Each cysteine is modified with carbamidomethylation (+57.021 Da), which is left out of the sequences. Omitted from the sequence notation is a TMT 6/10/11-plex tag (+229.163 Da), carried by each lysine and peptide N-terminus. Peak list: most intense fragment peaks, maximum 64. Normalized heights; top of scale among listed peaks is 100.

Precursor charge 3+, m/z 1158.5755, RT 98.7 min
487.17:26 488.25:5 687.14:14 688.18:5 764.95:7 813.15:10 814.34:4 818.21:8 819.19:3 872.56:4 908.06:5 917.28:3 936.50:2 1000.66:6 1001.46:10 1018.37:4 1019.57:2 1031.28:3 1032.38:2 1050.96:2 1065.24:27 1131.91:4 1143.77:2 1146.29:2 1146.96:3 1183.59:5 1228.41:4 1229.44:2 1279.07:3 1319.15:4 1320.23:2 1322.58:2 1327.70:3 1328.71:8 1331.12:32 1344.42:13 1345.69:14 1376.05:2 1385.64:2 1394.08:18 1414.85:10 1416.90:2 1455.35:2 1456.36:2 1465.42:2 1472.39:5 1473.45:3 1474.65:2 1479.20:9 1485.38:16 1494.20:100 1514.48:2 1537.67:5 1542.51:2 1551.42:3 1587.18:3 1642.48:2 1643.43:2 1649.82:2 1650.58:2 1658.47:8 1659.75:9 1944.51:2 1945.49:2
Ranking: {"AADGPGDRFIIGESQAGEQ[+0.9840]PTQTVMPGQVMR": "low, 50%", "AADGPGDRFIIGESQAGEQPTQ[+0.9840]TVMPGQVMR": "low, 40%"}
Source protein: Gephyrin (Gphn, Q8BUV3)
Location: 413-443
Measured neutral mass: 3472.705 Da
Peak labels under the best match:
* 1494.20 = y28++
* 1331.12 = y24++
* 1065.24 = b19++
* 487.17 = b3
* 1394.08 = b25++
* 1485.38 = y28-H2O++ or y28-NH3++
* 687.14 = y6
* 1344.42 = y12
* 1001.46 = b18++ or y9-NH3
* 813.15 = b7
* 1659.75 = y15
* 1328.71 = b24++
* 818.21 = y7
* 764.95 = b13++
* 488.25 = b3 isotope
* 908.06 = b16++
* 688.18 = y6 isotope
* 1228.41 = b22++
* 872.56 = b15++
* 814.34 = b7 isotope
* 1018.37 = y9
* 917.28 = y8
* 1279.07 = b23++
* 819.19 = y7 isotope
* 1587.18 = y30++
* 1551.42 = y29++
* 936.50 = b17++
* 1465.42 = y27++
* 1019.57 = y9 isotope

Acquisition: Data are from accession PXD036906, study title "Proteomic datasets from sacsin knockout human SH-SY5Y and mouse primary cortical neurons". organism=Mus musculus. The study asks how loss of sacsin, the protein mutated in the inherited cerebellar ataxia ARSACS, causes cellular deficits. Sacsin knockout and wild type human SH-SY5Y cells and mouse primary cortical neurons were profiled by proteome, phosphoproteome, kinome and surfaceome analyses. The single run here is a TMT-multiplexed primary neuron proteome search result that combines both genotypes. The peptides result from digestion with trypsin. Tandem mass spectra were obtained by CID. Expect fragment mass errors of up to 0.5 m/z.